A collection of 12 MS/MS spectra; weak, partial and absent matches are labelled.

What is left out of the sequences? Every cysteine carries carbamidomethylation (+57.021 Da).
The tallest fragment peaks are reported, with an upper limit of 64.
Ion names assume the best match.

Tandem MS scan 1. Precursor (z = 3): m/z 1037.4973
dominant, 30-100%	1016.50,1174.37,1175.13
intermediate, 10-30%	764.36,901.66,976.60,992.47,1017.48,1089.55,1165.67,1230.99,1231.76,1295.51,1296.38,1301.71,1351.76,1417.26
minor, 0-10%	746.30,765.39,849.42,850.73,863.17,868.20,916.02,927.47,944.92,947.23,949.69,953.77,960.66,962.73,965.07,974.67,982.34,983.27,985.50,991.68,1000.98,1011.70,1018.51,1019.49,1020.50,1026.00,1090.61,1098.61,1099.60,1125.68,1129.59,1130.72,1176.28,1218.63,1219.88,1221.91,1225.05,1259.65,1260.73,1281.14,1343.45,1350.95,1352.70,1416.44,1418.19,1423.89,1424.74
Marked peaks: 1016.50 [y8] | 1129.59 [y9 +L] | 947.23 [y15++] | 1125.68 [y18++ +EEV] | 1174.37 [y19++ +P] | 1230.99 [y20++ +L] | 1295.51 [y21++ +E] | 764.36 [b6] | 1218.63 [b10] | 991.68 [b16++] | 1225.05 [b20++] | 746.30 [b6-H2O] | 765.39 [b6 M+1] | 1017.48 [y8 M+1]
Top candidate: TYEQELPEEVHQQLQELPEQWNNTK - very likely
Precursor error: +2.3 ppm
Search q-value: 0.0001

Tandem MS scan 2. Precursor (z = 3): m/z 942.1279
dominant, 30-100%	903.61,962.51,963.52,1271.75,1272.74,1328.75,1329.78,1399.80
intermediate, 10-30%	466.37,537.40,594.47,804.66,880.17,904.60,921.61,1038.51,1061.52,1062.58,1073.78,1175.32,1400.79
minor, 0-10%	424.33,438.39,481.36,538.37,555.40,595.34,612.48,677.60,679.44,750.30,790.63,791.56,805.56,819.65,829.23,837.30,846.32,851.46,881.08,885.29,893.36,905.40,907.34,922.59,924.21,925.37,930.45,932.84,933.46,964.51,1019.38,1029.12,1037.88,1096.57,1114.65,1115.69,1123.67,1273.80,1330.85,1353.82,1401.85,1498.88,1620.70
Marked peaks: 1019.38 [y9] | 851.46 [y15++] | 932.84 [y16++ +Y] | 1073.78 [y19++ +APL] | 679.44 [b6] | 750.30 [b7 +A] | 1123.67 [b10 +PLY] | 903.61 [b16++] | 1061.52 [b19++ +SND] | 1175.32 [b21++ +NI] | 1114.65 [y10-H2O] | 924.21 [y16-H2O++] | 1115.69 [y10-H2O M+1]
Top candidate: ISDYSIAPLYSGDFYLSNDNISITR - toss-up

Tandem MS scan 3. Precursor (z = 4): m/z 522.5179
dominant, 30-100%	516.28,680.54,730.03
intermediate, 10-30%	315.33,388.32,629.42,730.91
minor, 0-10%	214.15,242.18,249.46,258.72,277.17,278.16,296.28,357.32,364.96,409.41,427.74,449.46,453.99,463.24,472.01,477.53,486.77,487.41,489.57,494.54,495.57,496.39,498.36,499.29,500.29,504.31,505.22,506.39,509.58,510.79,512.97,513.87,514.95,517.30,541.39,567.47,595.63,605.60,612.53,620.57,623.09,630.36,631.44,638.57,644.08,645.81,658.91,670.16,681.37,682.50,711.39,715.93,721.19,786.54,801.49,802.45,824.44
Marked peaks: 388.32 [y3 +NVR] | 516.28 [y4 +Q] | 629.42 [y5 +L] | 315.33 [y5++] | 357.32 [b3 +KDL] | 680.54 [b12++] | 730.03 [b13++ +V] | 786.54 [b14++ +L] | 517.30 [y4 M+1] | 630.36 [y5 M+1]
Top candidate: KDLSDHNISAYDVLQNVR - near certain
Precursor error: -0.9 ppm
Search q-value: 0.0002

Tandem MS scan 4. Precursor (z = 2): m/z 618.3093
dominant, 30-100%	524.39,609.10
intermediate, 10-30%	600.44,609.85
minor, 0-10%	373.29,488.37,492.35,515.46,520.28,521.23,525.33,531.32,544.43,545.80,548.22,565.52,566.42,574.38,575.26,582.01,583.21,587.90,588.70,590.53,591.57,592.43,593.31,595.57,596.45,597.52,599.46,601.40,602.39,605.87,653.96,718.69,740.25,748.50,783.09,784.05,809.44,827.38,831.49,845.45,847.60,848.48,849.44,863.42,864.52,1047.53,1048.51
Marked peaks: 1047.53 [y10] | 524.39 [y10++] | 574.38 [a6] | 609.10 [precursor-H2O++] | 1048.51 [y10 M+1]
Top candidate: STPTTNIESGTK - near certain
Precursor error: -0.1 ppm
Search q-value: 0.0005

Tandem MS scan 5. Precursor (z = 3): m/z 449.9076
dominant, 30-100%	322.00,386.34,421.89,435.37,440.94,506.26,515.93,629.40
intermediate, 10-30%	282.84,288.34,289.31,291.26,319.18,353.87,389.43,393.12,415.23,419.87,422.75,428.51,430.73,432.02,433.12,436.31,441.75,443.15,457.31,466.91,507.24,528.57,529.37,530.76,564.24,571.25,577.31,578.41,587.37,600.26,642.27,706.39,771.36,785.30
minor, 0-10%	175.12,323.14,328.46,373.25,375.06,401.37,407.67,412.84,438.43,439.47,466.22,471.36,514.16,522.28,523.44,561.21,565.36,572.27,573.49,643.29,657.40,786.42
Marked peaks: 175.12 [y1 +R] | 435.37 [y3 +FL] | 506.26 [y4 +A] | 577.31 [y5 +A] | 289.31 [y5++] | 706.39 [y6 +E] | 353.87 [y6++] | 389.43 [y7++ +A] | 571.25 [b5] | 642.27 [b6 +A] | 322.00 [b6++] | 771.36 [b7 +E] | 386.34 [b7++] | 421.89 [b8++ +A] | 457.31 [b9++ +A] | 530.76 [b10++ +F] | 587.37 [b11++ +L] | 412.84 [b8-H2O++] | 436.31 [y3 M+1] | 507.24 [y4 M+1] | 643.29 [b6 M+1]
Top candidate: KMPDVAEAAFLR - near certain
Precursor error: -0.5 ppm
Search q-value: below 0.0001

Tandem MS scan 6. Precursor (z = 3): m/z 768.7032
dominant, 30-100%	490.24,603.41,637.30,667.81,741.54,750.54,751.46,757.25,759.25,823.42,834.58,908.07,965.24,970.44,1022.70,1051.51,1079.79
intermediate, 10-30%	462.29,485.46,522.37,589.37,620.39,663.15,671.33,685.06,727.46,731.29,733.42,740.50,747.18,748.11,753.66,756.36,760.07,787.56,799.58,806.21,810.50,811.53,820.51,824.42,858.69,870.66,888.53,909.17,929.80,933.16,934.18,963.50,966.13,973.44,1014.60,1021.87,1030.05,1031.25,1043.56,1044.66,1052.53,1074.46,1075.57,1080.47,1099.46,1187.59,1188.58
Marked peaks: 490.24 [y4] | 637.30 [y5 +F] | 823.42 [y6 +W] | 970.44 [y7 +F] | 1099.46 [y8 +E] | 671.33 [y10++ +LE] | 963.50 [b9] | 603.41 [b11++ +LE] | 667.81 [b12++ +E] | 741.54 [b13++ +F] | 834.58 [b14++ +W] | 908.07 [b15++ +F] | 965.24 [b16++ +N] | 1022.70 [b17++ +D] | 1079.79 [b18++ +N] | 1187.59 [b11-H2O] | 824.42 [y6 M+1] | 1188.58 [b11-H2O M+1]
Top candidate: IENVGHLAELEEFWFNDNK - near certain
Precursor error: +0.8 ppm
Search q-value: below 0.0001

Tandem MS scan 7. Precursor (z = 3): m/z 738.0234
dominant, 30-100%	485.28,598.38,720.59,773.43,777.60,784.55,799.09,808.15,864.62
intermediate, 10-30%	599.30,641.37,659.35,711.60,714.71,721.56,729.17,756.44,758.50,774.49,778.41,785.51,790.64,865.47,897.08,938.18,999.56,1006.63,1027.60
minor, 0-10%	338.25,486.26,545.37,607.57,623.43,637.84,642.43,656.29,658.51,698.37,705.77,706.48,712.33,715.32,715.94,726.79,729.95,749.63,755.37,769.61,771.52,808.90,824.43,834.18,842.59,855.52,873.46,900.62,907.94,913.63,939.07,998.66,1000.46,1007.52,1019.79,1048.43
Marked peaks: 338.25 [y2 +YR] | 485.28 [y3 +F] | 598.38 [y4 +I] | 784.55 [y6 +SV] | 913.63 [y7 +E] | 1027.60 [y8 +N] | 607.57 [y9++ +W] | 720.59 [y11++ +PE] | 777.60 [y12++ +N] | 834.18 [y13++ +I] | 1006.63 [y16++ +EDT] | 659.35 [b6] | 773.43 [b7 +N] | 999.56 [b9 +PE] | 758.50 [b13++] | 808.15 [b14++ +V] | 864.62 [b15++ +I] | 938.18 [b16++ +F] | 755.37 [b7-H2O] | 756.44 [b7-NH3] | 799.09 [b14-H2O++] | 855.52 [b15-H2O++] | 641.37 [b6-H2O or b11-H2O++] | 486.26 [y3 M+1] | 599.30 [y4 M+1] | 774.49 [b7 M+1] | 785.51 [y6 M+1] | 1000.46 [b9 M+1]
Top candidate: TVEDTINPEWNESVIFYR - near certain
Precursor error: -0.0 ppm
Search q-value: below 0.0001

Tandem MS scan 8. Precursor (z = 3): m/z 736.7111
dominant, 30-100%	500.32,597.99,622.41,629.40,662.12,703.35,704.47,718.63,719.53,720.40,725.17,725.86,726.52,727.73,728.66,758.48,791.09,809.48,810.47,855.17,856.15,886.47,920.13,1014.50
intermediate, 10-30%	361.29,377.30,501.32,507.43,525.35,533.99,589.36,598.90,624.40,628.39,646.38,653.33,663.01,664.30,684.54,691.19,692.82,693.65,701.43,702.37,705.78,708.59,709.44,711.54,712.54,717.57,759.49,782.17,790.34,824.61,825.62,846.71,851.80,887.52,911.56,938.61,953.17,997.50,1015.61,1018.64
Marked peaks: 500.32 [y4] | 629.40 [y5 +E] | 758.48 [y6 +E] | 886.47 [y7 +Q] | 1014.50 [y8 +Q] | 692.82 [y11++ +NQQ] | 851.80 [y14++ +GFL] | 920.13 [y15++ +H] | 507.43 [b4] | 711.54 [b6 +GF] | 824.61 [b7 +L] | 938.61 [b8 +N] | 533.99 [b9++ +Q] | 597.99 [b10++ +Q] | 662.12 [b11++ +Q] | 725.86 [b12++ +Q] | 790.34 [b13++ +E] | 855.17 [b14++ +E] | 953.17 [b16++ +PV] | 997.50 [y8-NH3] | 501.32 [y4 M+1] | 759.49 [y6 M+1] | 887.52 [y7 M+1] | 1015.61 [y8 M+1]
Top candidate: KIQHGFLNQQQQEEPVER - near certain
Precursor error: +1.4 ppm
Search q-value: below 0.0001

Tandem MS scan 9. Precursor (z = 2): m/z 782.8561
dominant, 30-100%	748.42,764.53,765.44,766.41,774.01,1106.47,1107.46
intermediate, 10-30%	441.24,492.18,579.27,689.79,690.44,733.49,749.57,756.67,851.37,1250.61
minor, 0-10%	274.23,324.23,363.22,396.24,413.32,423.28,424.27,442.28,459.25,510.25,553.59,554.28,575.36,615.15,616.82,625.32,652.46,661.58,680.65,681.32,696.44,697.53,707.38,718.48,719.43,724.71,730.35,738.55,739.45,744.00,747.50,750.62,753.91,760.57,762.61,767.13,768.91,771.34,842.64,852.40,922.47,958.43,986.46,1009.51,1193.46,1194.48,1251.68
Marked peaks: 492.18 [y4] | 579.27 [y5 +S] | 707.38 [y7 +GA] | 764.53 [y8 +G] | 851.37 [y9 +S] | 922.47 [y10 +A] | 1009.51 [y11 +S] | 1106.47 [y12 +P] | 1193.46 [y13 +S] | 1250.61 [y14 +G] | 689.79 [y16++ +GA] | 733.49 [y17++ +S] | 459.25 [b6] | 986.46 [b13] | 441.24 [b6-H2O] | 625.32 [b8-H2O] | 696.44 [b9-H2O] | 774.01 [precursor-H2O++] | 442.28 [b6-H2O M+1] | 852.40 [y9 M+1] | 1107.46 [y12 M+1] | 1194.48 [y13 M+1] | 1251.68 [y14 M+1]
Top candidate: VSGAGSPSASGGASAMDR - near certain
Precursor error: +1.9 ppm
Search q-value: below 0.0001

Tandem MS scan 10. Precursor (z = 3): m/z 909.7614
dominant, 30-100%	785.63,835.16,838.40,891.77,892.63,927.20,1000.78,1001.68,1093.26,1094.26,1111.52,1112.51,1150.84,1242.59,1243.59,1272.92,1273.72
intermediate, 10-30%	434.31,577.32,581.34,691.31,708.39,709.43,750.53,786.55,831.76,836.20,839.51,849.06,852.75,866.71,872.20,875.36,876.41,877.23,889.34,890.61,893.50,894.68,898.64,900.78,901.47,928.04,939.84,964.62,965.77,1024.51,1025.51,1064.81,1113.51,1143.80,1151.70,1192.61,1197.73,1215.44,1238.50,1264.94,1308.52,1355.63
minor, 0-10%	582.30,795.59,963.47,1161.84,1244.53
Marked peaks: 852.75 [y16++] | 900.78 [y17++ +P] | 1024.51 [b9] | 835.16 [b15++] | 1242.59 [y12 or b11] | 1025.51 [b9 M+1]
Top candidate: RPESRDVSPMSRSSPSSSVYSDSAR - very likely
Precursor error: -2.0 ppm
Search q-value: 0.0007

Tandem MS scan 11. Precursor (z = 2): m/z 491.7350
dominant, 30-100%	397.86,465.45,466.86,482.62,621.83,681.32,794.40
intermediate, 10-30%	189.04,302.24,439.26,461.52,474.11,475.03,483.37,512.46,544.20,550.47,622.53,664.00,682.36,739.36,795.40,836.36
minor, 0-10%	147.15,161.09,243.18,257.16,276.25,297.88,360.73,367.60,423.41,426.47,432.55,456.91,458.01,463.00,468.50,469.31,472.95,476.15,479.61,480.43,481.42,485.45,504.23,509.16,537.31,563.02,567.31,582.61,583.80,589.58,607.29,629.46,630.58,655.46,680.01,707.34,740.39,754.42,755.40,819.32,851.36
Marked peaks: 147.15 [y1 +K] | 276.25 [y2 +E] | 439.26 [y3 +Y] | 567.31 [y4 +Q] | 681.32 [y5 +N] | 794.40 [y6 +I] | 397.86 [y6++] | 189.04 [b2 +GM] | 302.24 [b3 +I] | 544.20 [b5 +NQ] | 707.34 [b6 +Y] | 836.36 [b7 +E] | 819.32 [b7-NH3] | 161.09 [a2] | 482.62 [precursor-H2O++] | 682.36 [y5 M+1] | 795.40 [y6 M+1]
Top candidate: GMINQYEK - near certain
Precursor error: -3.6 ppm
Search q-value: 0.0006

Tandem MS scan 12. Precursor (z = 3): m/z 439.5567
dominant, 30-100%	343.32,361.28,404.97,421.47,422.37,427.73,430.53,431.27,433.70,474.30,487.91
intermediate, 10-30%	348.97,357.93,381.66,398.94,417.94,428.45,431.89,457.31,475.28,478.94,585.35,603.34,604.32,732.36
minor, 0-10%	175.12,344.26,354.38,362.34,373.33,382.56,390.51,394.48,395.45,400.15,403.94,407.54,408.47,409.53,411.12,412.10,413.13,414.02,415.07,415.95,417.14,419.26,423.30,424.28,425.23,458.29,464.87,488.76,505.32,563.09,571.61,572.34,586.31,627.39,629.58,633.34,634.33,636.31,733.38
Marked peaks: 175.12 [y1 +R] | 361.28 [y3 +GE] | 474.30 [y4 +L] | 603.34 [y5 +E] | 732.36 [y6 +E] | 430.53 [y7++ +K] | 487.91 [y9++ +GG] | 343.32 [b3 +RAD] | 585.35 [b6 +GGK] | 422.37 [b8++ +EE] | 357.93 [b7++ or y6-H2O++] | 457.31 [b5 or y4-NH3] | 478.94 [b9++ or y9-H2O++] | 433.70 [precursor-H2O+++] | 362.34 [y3 M+1] | 475.28 [y4 M+1] | 604.32 [y5 M+1] | 733.38 [y6 M+1]
Top candidate: RADGGKEELGER - near certain
Precursor error: +0.2 ppm
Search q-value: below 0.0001

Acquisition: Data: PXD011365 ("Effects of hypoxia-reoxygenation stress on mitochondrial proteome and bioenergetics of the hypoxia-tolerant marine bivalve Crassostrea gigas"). Species of origin: Magallana gigas. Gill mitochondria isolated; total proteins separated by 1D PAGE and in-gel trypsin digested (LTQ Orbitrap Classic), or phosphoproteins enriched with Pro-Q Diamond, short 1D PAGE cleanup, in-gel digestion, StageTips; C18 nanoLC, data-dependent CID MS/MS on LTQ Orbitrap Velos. Protease: trypsin. MS2 resolution: low (0.5 m/z tolerance).